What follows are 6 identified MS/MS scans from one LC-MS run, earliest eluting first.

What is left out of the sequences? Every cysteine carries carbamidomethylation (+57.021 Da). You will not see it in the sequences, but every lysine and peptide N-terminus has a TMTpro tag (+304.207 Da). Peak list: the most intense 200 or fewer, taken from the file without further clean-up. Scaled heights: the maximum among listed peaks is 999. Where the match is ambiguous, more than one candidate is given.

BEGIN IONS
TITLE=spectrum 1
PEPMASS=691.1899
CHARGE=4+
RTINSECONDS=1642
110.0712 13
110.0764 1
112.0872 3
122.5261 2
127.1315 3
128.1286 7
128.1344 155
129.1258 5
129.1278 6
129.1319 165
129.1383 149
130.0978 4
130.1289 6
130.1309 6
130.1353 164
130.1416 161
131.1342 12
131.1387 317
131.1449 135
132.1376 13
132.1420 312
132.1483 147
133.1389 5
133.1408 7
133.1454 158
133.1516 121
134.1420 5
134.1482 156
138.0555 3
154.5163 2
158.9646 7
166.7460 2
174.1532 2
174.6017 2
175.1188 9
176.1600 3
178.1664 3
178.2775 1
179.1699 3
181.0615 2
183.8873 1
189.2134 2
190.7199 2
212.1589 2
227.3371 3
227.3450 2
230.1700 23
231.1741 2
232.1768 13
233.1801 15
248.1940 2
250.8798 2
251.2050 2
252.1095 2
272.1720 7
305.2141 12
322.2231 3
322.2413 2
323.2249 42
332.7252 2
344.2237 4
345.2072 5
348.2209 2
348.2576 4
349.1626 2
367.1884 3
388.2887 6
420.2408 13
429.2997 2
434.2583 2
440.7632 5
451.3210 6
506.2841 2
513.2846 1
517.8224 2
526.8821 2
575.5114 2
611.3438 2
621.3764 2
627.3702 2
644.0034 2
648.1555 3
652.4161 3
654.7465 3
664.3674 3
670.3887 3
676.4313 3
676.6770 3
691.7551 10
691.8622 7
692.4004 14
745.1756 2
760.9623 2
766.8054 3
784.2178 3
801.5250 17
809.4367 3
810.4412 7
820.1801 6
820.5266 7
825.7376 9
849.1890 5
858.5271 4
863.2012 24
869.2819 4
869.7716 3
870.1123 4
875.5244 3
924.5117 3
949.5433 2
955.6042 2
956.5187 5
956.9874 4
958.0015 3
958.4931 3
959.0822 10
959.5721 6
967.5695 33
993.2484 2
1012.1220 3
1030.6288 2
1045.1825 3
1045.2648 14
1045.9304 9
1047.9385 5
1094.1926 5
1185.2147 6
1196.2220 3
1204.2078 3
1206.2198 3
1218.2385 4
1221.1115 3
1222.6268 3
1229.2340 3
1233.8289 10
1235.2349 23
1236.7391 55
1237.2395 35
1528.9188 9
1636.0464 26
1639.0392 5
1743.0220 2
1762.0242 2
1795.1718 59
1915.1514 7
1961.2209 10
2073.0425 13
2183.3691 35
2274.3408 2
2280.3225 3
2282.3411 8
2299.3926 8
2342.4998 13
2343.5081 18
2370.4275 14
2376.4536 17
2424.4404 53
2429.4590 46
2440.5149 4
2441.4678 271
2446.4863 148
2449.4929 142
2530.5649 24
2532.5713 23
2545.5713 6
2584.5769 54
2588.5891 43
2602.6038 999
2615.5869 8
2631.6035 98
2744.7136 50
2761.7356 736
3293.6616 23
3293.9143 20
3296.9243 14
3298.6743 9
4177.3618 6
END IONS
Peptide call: DKDKEKPKPR - 90%
Error: +0.4 ppm | Explained intensity: 53% | Bonds covered: 7 of 9 | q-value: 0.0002
Peak labels:
- prec, 2761.74
- reporter ion, 131.14
- reporter ion, 132.14
- reporter ion, 129.13
- reporter ion, 130.14
- reporter ion, 130.14
- reporter ion, 133.15
- reporter ion, 134.15
- reporter ion, 128.13
- reporter ion, 129.14
- reporter ion, 132.15
- reporter ion, 131.14
- reporter ion, 133.15
- y7, 1795.17
- b3, 967.57
- y9 M+1, 2343.51
- y4, 801.53
- reporter ion, 132.14
- b1, 420.24
- y9, 2342.50
- cleaved tag, 305.21
- reporter ion, 131.13
- y5, 1233.83
- b6, 1961.22
- b5, 1528.92
- y1, 175.12
- y2, 272.17
- reporter ion, 133.14
- reporter ion, 128.13
- reporter ion, 129.13
- reporter ion, 130.13
- reporter ion, 130.13
- reporter ion, 133.14
- reporter ion, 134.14
- reporter ion, 129.13
- y3-17^2+, 344.22
- reporter ion, 127.13
- imm. R-17, 112.09
- y8^2+, 955.60

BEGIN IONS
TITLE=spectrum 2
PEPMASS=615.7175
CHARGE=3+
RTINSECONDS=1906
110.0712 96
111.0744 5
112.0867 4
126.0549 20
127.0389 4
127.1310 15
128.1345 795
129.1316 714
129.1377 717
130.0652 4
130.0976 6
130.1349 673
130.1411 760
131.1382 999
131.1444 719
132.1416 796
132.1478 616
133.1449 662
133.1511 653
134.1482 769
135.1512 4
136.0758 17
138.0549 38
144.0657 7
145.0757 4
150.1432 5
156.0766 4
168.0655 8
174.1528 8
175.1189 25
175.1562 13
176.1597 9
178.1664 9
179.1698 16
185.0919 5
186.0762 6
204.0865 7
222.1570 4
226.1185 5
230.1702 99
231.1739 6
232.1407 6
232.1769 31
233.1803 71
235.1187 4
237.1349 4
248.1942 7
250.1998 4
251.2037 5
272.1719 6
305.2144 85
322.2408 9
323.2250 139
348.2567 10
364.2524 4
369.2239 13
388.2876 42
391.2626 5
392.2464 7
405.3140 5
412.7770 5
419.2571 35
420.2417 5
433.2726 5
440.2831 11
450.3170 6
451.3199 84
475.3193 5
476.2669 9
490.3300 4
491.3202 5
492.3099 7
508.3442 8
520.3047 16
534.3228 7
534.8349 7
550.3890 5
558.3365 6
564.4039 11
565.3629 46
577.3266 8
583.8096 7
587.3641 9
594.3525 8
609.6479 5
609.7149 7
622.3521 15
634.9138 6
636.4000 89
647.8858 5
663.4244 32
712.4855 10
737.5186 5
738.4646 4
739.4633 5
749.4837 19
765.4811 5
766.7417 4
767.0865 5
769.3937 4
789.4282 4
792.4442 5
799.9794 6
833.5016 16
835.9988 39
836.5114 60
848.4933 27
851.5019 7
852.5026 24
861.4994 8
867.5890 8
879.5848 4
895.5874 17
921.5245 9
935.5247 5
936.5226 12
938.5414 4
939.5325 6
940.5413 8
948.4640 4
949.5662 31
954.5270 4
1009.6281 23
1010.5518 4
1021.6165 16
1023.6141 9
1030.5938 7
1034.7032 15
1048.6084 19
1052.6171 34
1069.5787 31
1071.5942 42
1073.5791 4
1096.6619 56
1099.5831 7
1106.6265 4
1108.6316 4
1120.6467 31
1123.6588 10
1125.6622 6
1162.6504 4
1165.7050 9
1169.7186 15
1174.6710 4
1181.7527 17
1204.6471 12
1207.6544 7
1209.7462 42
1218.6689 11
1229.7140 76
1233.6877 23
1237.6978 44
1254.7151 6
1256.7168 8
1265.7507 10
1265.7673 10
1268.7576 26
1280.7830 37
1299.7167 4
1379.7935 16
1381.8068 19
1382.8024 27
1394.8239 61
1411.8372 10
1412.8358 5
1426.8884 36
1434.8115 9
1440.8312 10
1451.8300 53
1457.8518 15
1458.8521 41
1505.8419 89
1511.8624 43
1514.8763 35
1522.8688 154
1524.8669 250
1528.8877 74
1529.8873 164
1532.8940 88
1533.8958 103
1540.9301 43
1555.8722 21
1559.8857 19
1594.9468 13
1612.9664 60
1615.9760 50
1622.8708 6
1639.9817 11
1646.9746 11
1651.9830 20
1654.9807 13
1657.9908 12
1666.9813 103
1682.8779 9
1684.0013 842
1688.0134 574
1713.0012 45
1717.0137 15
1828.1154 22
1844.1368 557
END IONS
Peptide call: NTGKSIANK - 90%
Error: +0.3 ppm | Explained intensity: 64% | Bonds covered: 8 of 8 | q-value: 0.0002
Peak labels:
- reporter ion, 131.14
- reporter ion, 132.14
- reporter ion, 128.13
- reporter ion, 134.15
- reporter ion, 130.14
- reporter ion, 131.14
- reporter ion, 129.14
- reporter ion, 129.13
- reporter ion, 130.13
- reporter ion, 133.14
- reporter ion, 133.15
- reporter ion, 132.15
- y3, 636.40
- cleaved tag, 305.21
- y1, 451.32
- b8, 1394.82
- y5, 836.51
- b5, 1096.66
- y2, 565.36
- b6, 1209.75
- b7, 1280.78
- y8, 1426.89
- b1, 419.26
- y7^2+, 663.42
- b4, 1009.63
- y4, 749.48
- a6, 1181.75
- b2, 520.30
- reporter ion, 127.13
- b3, 577.33
- a2, 492.31
- prec-18^3+, 609.71
- y6^2+, 634.91
- a1, 391.26
- reporter ion, 135.15

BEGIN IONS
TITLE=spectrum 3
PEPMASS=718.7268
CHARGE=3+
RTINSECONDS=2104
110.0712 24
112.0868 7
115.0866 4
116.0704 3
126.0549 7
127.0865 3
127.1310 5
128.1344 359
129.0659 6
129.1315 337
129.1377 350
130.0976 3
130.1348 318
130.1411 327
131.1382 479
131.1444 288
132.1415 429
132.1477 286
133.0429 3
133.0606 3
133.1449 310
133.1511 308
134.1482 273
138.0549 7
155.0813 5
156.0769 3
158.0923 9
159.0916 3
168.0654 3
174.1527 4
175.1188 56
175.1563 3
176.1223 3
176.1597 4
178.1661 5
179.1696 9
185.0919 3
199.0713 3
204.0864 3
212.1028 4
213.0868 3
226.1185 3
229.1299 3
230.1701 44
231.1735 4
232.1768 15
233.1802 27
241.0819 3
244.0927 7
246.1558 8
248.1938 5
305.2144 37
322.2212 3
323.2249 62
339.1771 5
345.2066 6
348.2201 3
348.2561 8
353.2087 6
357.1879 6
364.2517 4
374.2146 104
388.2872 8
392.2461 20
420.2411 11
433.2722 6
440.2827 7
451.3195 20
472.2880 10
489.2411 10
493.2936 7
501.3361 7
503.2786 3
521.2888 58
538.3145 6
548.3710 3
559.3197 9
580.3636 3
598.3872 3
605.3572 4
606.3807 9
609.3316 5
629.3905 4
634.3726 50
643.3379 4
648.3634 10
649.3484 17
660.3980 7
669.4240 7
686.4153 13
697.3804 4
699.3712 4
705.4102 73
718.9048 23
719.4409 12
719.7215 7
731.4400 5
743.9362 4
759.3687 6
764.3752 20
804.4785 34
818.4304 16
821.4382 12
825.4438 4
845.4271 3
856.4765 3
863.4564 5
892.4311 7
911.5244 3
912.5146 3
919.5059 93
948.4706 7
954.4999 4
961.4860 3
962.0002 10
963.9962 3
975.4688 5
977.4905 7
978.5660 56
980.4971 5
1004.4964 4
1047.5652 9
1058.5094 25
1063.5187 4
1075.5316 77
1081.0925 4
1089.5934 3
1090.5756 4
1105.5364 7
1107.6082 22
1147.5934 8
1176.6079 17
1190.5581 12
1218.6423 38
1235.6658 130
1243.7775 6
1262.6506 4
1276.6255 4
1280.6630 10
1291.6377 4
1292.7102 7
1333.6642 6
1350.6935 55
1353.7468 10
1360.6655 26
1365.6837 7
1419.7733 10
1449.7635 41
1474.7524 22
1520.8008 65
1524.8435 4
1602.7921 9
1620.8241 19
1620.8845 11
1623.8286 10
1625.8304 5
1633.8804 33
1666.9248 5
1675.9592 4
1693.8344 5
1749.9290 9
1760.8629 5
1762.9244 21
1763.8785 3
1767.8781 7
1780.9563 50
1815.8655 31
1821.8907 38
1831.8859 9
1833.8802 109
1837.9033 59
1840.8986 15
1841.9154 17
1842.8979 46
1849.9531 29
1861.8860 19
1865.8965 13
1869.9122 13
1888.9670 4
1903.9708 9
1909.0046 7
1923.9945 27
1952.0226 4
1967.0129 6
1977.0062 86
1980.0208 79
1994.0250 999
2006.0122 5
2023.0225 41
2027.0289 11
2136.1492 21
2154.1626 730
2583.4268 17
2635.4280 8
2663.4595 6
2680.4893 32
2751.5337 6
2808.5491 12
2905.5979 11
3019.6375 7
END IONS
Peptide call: SEIAVDQEGKDQAR - 99%
Error: +0.6 ppm | Explained intensity: 68% | Bonds covered: 12 of 13 | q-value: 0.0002
Peak labels:
- prec, 2154.16
- reporter ion, 131.14
- reporter ion, 132.14
- reporter ion, 128.13
- reporter ion, 129.14
- reporter ion, 129.13
- reporter ion, 130.14
- reporter ion, 130.13
- reporter ion, 133.14
- reporter ion, 133.15
- reporter ion, 131.14
- reporter ion, 132.15
- reporter ion, 134.15
- y8, 1235.67
- y3, 374.21
- b6, 919.51
- b4, 705.41
- y11, 1520.80
- b2, 521.29
- y1, 175.12
- y6, 978.57
- y9, 1350.69
- b11, 1780.96
- b3, 634.37
- y10, 1449.76
- y8-17, 1218.64
- cleaved tag, 305.21
- b5, 804.48
- y12, 1633.88
- y7, 1107.61
- y13, 1762.92
- b1, 392.25
- b8, 1176.61
- y4, 489.24
- b7, 1047.57
- a3, 606.38
- y1-17, 158.09
- y2, 246.16
- a2, 493.29
- imm. R-17, 112.09
- b12, 1909.00
- y9-17, 1333.66
- y3-17, 357.19
- reporter ion, 127.13
- y8-18^2+, 609.33
- y7-17, 1090.58
- int. GKD, 605.36
- a1, 364.25
- b2-18, 503.28
- y2-17, 229.13
- y1 M+1, 176.12
- y7-18, 1089.59

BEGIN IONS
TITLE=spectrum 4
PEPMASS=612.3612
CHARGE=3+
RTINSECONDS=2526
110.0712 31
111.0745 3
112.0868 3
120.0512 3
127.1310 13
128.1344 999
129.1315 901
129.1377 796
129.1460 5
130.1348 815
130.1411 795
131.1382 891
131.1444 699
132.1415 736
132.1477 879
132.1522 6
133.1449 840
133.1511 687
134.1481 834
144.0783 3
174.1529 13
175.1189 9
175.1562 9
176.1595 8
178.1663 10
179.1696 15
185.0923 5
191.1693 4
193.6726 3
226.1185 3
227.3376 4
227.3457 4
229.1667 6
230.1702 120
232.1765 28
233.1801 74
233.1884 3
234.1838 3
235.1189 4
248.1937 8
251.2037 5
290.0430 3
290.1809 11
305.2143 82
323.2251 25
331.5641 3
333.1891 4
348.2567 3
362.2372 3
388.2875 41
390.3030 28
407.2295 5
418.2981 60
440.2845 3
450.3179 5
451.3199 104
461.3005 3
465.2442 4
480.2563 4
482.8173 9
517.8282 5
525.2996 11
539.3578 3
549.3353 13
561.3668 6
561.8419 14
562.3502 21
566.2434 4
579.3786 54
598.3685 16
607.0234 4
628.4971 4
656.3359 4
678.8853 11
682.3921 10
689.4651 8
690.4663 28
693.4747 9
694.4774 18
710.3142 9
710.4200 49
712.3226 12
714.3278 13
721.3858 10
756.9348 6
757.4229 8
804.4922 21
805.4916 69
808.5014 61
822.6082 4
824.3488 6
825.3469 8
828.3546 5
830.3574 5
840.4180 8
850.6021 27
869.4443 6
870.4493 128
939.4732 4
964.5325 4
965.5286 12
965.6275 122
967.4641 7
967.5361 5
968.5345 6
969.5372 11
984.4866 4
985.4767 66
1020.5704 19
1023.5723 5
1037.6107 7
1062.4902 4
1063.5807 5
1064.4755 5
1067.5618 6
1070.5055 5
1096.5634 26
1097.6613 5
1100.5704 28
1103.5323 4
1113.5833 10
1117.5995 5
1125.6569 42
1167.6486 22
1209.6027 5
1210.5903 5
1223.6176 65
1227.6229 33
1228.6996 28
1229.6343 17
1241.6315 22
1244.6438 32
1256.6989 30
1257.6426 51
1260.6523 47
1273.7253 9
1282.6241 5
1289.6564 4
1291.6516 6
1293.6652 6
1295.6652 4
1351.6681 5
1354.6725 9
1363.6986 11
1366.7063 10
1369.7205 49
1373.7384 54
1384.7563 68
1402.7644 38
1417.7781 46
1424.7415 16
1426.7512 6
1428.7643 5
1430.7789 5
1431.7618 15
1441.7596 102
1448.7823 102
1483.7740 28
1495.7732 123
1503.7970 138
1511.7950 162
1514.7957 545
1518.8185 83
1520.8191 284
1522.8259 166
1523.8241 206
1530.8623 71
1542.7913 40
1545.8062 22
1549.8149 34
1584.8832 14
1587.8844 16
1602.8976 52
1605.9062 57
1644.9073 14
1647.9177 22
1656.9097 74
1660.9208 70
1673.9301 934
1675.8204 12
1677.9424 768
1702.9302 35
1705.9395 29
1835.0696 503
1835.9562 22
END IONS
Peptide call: LKDCMQK - 90%
Error: -0.5 ppm | Explained intensity: 66% | Bonds covered: 6 of 6 | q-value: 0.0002
Peak labels:
- reporter ion, 128.13
- reporter ion, 129.13
- reporter ion, 131.14
- reporter ion, 132.15
- reporter ion, 133.14
- reporter ion, 134.15
- reporter ion, 130.13
- reporter ion, 129.14
- reporter ion, 130.14
- reporter ion, 132.14
- reporter ion, 131.14
- reporter ion, 133.15
- prec, 1835.07
- y4, 870.45
- b3, 965.63
- y1, 451.32
- cleaved tag, 305.21
- b6, 1384.76
- y5, 985.48
- b1, 418.30
- y2, 579.38
- y3, 710.42
- y6, 1417.78
- b4, 1125.66
- b5, 1256.70
- a1, 390.30
- a5, 1228.70
- b2, 850.60
- y2-17, 562.35
- reporter ion, 127.13
- y5-18, 967.46
- y2-18, 561.37
- reporter ion, 132.15
- a4, 1097.66
- reporter ion, 129.15
- a2, 822.61

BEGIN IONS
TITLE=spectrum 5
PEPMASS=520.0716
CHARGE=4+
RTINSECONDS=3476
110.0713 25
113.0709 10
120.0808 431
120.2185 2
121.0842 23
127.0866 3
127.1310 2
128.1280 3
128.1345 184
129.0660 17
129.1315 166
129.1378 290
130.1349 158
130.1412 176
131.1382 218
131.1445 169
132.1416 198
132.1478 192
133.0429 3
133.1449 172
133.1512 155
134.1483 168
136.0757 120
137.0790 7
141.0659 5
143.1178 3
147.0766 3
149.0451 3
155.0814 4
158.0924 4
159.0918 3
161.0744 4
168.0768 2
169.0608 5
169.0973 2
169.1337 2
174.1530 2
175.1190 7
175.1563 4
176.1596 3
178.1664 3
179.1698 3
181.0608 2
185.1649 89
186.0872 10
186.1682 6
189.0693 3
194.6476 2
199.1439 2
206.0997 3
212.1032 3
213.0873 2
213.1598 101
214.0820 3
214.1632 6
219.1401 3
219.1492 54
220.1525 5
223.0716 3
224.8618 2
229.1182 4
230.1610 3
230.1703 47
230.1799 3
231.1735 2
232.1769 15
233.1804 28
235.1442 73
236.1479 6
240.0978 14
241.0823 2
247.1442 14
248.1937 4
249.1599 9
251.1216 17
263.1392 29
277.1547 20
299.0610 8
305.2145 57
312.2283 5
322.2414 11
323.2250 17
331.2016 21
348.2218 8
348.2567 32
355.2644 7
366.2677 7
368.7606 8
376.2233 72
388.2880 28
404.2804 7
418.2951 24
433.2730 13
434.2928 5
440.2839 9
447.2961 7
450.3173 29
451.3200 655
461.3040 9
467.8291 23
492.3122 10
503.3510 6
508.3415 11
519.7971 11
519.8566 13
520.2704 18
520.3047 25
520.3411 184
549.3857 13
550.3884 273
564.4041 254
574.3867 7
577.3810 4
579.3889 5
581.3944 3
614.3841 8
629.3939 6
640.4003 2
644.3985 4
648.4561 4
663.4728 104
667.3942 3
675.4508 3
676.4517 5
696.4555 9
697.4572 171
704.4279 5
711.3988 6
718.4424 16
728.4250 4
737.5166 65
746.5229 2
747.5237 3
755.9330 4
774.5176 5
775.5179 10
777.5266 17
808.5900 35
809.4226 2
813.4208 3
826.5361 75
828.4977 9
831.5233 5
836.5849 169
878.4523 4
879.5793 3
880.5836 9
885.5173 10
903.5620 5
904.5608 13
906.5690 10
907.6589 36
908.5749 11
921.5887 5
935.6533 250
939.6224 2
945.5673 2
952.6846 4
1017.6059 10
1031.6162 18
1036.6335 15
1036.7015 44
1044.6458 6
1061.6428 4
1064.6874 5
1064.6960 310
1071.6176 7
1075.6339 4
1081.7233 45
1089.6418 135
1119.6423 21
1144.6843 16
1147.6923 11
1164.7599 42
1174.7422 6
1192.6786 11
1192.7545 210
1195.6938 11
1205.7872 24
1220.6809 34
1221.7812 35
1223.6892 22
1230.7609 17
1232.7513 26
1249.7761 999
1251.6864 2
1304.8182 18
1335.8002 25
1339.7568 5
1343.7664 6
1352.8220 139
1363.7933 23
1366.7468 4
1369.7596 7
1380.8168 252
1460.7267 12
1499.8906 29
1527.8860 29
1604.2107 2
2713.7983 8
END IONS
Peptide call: KVVEQGMFVK - 99%
Error: -0.7 ppm | Explained intensity: 73% | Bonds covered: 9 of 9 | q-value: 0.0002
Peak labels:
- b6, 1249.78
- y1, 451.32
- imm. F, 120.08
- b4, 1064.70
- reporter ion, 129.14
- y2, 550.39
- b7, 1380.82
- b3, 935.65
- reporter ion, 131.14
- b5, 1192.75
- reporter ion, 132.14
- reporter ion, 132.15
- reporter ion, 128.13
- reporter ion, 130.14
- reporter ion, 133.14
- y3, 697.46
- b2, 836.58
- reporter ion, 131.14
- reporter ion, 134.15
- reporter ion, 129.13
- reporter ion, 130.13
- reporter ion, 133.15
- a7, 1352.82
- b1, 737.52
- cleaved tag, 305.21
- int. FV-28, 219.15
- a4, 1036.70
- a5, 1164.76
- a3, 907.66
- a2, 808.59
- a6, 1221.78
- b8, 1527.89
- a8, 1499.89
- b6-17, 1232.75
- imm. F M+1, 121.08
- b7-17, 1363.79
- int. FV, 247.14
- y5, 885.52
- int. QG, 186.09
- y4, 828.50
- b5-18, 1174.74
- y1-17, 434.29
- int. FV-28 M+1, 220.15
- int. VE, 229.12
- int. QG-28, 158.09
- b8-17^2+, 755.93
- int. GM-28, 161.07
- int. GM, 189.07
- reporter ion, 128.13
- reporter ion, 127.13
- int. VV, 199.14

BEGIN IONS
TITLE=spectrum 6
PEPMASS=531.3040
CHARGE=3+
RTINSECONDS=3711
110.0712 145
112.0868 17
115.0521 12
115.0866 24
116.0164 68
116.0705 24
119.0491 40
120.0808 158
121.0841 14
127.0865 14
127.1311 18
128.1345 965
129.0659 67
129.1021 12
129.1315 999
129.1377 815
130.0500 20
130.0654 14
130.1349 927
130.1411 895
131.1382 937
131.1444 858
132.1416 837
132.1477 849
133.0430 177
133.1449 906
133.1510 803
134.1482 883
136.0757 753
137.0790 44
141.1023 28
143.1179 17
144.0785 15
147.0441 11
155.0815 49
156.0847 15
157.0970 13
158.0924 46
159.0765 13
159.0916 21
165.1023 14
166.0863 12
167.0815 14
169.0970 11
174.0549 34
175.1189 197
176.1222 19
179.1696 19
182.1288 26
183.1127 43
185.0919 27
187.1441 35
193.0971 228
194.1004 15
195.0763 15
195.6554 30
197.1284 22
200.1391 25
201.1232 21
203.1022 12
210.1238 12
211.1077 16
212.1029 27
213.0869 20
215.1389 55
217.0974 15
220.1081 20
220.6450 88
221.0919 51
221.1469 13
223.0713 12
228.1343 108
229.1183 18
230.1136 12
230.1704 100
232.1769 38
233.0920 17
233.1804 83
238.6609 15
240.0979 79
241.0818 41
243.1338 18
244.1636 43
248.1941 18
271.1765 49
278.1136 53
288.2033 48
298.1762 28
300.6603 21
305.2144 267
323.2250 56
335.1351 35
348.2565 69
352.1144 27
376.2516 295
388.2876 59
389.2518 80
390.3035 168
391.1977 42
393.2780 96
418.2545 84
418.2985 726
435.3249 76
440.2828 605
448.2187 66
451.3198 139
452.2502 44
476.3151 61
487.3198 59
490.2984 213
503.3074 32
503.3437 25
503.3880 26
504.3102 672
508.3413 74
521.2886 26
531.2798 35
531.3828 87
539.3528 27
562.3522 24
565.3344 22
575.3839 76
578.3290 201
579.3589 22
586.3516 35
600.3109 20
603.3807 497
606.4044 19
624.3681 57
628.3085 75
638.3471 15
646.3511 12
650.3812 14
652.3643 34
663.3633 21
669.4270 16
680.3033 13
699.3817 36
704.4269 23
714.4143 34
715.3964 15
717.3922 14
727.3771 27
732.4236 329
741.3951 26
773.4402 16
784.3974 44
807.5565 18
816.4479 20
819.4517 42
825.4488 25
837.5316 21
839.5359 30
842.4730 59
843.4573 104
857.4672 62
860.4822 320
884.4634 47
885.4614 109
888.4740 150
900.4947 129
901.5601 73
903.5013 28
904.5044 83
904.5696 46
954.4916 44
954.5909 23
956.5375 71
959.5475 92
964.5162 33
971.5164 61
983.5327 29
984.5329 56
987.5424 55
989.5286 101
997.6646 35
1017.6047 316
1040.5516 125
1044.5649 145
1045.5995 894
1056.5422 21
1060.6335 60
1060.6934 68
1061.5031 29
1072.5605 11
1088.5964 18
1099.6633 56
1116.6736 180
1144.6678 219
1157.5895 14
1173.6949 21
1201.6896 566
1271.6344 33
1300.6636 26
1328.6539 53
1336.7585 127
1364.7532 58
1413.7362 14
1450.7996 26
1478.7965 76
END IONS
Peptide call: AQVEQELTTLR - 99%
Error: -0.0 ppm | Explained intensity: 56% | Bonds covered: 10 of 10 | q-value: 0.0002
Peak labels:
- reporter ion, 129.13
- reporter ion, 128.13
- reporter ion, 131.14
- reporter ion, 130.13
- reporter ion, 133.14
- reporter ion, 130.14
- reporter ion, 134.15
- reporter ion, 131.14
- reporter ion, 132.15
- reporter ion, 132.14
- reporter ion, 129.14
- reporter ion, 133.15
- b2, 504.31
- b3, 603.38
- b4, 732.42
- b5, 860.48
- b1, 376.25
- cleaved tag, 305.21
- y4, 490.30
- y1, 175.12
- b5-17, 843.46
- b6, 989.53
- y3, 389.25
- a3, 575.38
- a1, 348.26
- a2, 476.32
- b6-18, 971.52
- b5-18, 842.47
- y2-17, 271.18
- y2, 288.20
- y1-17, 158.09
- b3-17, 586.35
- b4-18, 714.41
- a4, 704.43
- y10-17^2+, 600.31
- y1 M+1, 176.12
- reporter ion, 127.13
- y9, 1088.60
- imm. R-17, 112.09
- b4-17, 715.40

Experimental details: Taxonomy: Rattus norvegicus. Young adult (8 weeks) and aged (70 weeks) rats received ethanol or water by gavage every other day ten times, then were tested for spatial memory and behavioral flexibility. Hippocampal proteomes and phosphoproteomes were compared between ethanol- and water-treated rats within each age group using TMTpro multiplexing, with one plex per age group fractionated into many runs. Experimental condition: material: hippocampus; time: aged (70 weeks old at start); tmt mix: ethanol gavage and water gavage rats; fraction: 16. Proteolytic enzyme: trypsin. The measurements were made on Q Exactive HF.